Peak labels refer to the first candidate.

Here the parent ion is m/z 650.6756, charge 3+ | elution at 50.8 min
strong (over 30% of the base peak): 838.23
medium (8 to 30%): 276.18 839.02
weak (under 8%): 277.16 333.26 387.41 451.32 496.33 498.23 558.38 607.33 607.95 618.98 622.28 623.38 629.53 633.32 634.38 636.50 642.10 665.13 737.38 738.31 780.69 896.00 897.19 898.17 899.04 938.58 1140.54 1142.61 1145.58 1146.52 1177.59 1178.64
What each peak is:
y2	276.18
y6^2	387.41
y10^2	607.33
y11^2	665.13
b4	737.38
b8	1177.59
b12^2	838.23
b4+i	738.31
b8+i	1178.64
Suggested sequence: [+304.2071]-TTDDIVLDRPEDTR 90%
Elemental formula: C75[13C]7H137N21[15N]2O31
Theoretical neutral mass: 1949.0026 Da
Precursor mass error: +1.2 ppm
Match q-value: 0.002
Source protein: KICSTOR complex protein SZT2 (SZT2, Q5T011)
Location: 2461-2474
Protein's organism: Homo sapiens
Measured neutral mass: 1949.005 Da
Order not shown by the fragments: T1-D3, I5-D8, R9-D12, T13-R14

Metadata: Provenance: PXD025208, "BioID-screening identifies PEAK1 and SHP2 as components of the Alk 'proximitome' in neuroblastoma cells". This sample is of Homo sapiens origin. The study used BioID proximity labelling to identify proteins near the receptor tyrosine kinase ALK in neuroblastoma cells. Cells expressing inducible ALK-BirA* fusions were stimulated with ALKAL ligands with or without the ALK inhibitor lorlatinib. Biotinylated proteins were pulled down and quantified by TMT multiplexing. The sample: strain: neuroblastoma cell line expressing inducible ALK-BirA*; material: cells; extract: streptavidin pull-down of biotinylated proteins. Protein cleavage by trypsin. Spectra were acquired by CID fragmentation; the instrument was Orbitrap Fusion Lumos. Fragment tolerance: 0.5 m/z.